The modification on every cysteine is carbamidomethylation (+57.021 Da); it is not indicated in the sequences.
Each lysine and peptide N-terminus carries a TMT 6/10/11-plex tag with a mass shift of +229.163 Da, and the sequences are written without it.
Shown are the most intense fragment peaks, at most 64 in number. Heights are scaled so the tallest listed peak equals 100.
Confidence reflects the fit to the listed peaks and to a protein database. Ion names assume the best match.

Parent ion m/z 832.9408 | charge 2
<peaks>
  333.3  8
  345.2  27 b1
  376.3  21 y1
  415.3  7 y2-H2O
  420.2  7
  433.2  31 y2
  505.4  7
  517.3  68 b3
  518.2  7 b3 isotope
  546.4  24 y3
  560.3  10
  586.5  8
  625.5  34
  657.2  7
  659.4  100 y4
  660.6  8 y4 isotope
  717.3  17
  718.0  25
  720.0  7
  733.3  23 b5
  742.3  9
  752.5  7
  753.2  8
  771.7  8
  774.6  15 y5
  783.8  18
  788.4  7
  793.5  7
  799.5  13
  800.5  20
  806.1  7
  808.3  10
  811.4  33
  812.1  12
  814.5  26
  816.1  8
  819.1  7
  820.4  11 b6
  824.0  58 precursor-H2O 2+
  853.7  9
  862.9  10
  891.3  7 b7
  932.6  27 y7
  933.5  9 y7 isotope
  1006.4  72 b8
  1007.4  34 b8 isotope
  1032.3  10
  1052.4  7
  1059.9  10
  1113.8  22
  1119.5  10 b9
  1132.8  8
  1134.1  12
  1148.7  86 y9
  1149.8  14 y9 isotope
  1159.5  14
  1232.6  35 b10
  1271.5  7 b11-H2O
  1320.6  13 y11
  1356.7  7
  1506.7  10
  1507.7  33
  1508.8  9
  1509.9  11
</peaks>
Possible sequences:
1. DGDSESADLLGK [0.99]
Modifications: only the fixed ones
Chemical formula: C64[13C]8H119N15[15N]2O27
Calculated mass: 1663.8670 Da
Mass error: +0.0 ppm
Share of listed intensity explained: 59%
Organism: Homo sapiens
Precursor neutral mass: 1663.867 Da
Order not shown by the fragments: G2-D3, S4-E5

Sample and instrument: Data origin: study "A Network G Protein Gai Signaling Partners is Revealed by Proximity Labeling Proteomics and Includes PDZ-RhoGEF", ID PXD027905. Species sampled: Homo sapiens. Protein digestion was performed with trypsin. The spectra come from Orbitrap Fusion, and fragmentation was by CID. Fragment m/z values are accurate only to about 0.5.